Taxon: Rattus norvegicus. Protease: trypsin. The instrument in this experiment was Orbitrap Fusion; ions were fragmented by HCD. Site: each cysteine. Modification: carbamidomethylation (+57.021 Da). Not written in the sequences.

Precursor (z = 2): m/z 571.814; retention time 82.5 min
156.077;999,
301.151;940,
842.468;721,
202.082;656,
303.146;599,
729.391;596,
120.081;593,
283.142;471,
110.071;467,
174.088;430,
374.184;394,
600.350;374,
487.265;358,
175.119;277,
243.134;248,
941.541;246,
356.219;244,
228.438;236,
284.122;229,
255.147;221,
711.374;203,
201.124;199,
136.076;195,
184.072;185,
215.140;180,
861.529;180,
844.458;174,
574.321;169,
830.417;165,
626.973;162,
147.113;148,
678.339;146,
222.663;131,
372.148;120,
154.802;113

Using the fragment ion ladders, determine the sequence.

Charge 2+ and m/z 571.814 put the neutral mass of the precursor at 1141.613 Da.

y series, reading in from the C-terminus, initial value water plus a proton (19.018):
y1 156.077: +137.059 = H
y2 303.146: +147.069 = F
y3 374.184: +71.038 = A
y4 487.265: +113.081 = L/I
y5 600.350: +113.085 = L/I
y6 729.391: +129.041 = E
y7 842.468: +113.077 = L/I
y8 941.541: +99.073 = V
From the last y ion to the intact peptide (MH+): 201.08 = tentatively N + S, order unknown

b ions, from the N-terminus, starting at a proton (1.007):
b2 202.082: +201.075 = tentatively N + S, order unknown
b3 301.151: +99.069 = V

So far the sequence reads (201.075 Da)VLELLAFH, with masses in place of the unread parts. I and L are not distinguished.

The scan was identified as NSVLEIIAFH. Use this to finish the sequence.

The gap of 201.075 is NS, calculated 201.075.
Calculated mass 1141.613 Da; observed 1141.613 Da.

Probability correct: 99%
Peak annotations:
m/z 110.071: imm(H)
m/z 120.081: imm(F)
m/z 156.077: y1
m/z 174.088: a2
m/z 184.072: b2-H2O
m/z 202.082: b2
m/z 215.140: LE-CO internal
m/z 243.134: LE internal
m/z 283.142: b3-H2O
m/z 284.122: b3-NH3
m/z 301.151: b3
m/z 303.146: y2
m/z 356.219: LEI internal
m/z 374.184: y3
m/z 487.265: y4
m/z 600.350: y5
m/z 711.374: y6-H2O
m/z 729.391: y6
m/z 842.468: y7
m/z 941.541: y8